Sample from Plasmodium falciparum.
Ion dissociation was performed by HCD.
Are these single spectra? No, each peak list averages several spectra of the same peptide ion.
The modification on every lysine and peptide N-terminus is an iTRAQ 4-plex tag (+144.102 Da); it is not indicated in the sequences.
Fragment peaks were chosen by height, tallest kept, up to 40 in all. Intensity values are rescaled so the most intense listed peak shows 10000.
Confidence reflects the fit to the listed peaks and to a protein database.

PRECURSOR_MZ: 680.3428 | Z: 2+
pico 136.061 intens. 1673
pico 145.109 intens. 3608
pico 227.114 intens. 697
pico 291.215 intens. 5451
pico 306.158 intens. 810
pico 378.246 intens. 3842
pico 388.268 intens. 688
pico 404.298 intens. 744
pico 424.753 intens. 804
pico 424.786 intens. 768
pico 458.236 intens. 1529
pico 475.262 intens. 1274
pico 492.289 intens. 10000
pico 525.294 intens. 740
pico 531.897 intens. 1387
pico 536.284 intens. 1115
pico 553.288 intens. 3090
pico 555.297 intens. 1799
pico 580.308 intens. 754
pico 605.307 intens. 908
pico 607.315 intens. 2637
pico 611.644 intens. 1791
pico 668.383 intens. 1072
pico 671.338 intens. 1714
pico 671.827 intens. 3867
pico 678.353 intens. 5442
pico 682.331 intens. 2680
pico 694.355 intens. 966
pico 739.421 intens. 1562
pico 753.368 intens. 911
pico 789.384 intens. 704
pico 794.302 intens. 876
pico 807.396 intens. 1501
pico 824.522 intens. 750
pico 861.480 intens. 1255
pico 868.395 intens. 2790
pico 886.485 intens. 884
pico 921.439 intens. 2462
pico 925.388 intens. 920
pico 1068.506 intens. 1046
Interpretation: FFNEADNSK
Assignment confidence: firm
Modifications: only the fixed ones
Monoisotopic mass: 1358.6710 Da
Bond coverage: 8 of 8
Assignments: y1 +K (291.215); y2 +S (378.246); y3 +N (492.289); y4 +D (607.315); y5 +A (678.353); y6 +E (807.396); y7 +N (921.439); y8 +F (1068.506); b3 +FFN (553.288); b4 +E (682.331); b5 +A (753.368); b6 +D (868.395); y3-NH3 (475.262); y6-H2O (789.384); a3 (525.294); precursor-H2O²⁺ (671.338); precursor-NH3²⁺ (671.827); tag ion (145.109)